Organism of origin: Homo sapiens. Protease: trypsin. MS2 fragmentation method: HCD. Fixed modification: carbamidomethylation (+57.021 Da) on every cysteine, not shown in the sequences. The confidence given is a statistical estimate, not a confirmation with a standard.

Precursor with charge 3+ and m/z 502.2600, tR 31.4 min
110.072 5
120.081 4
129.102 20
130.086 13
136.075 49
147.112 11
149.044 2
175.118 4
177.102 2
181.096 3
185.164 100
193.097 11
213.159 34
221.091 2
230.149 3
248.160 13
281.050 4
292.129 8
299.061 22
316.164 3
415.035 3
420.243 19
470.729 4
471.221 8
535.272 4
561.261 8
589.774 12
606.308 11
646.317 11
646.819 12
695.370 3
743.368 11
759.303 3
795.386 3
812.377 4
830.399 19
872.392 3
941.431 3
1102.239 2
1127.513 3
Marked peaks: 147.11 is y1+ | 248.16 is y2+ | 420.24 is y4+ | 535.27 is y5+ | 606.31 is y6+ | 743.37 is y7+ | 830.40 is y8+ | 561.26 is y10++ | 589.77 is y11++ | 646.32 is y12++ | 213.16 is b2+ | 129.10 is y1-H2O+ | 130.09 is y1-NH3+ | 230.15 is y2-H2O+ | 941.43 is y9-NH3+ | 470.73 is y9-H2O++ | 471.22 is y9-NH3++ | 185.16 is a2+ | 193.10 is internal-GY-CO | 221.09 is internal-GY | 292.13 is internal-YQ | 110.07 is imm. H | 136.08 is imm. Y | 646.82 is y12++ iso1
Putative IDs:
1. IVIGYQSHADTATK selected as M+1: very likely, 90%
Mods: none
Elemental formula: C66H106N18O22
Theoretical neutral mass: 1502.7729 Da
Matched intensity: 85%
From protein: Eukaryotic translation initiation factor 4E (EIF4E, P06730)
Location: 193-206
Organism: Homo sapiens
Order not shown by the fragments: I1-V2, Y5-Q6, T11-A12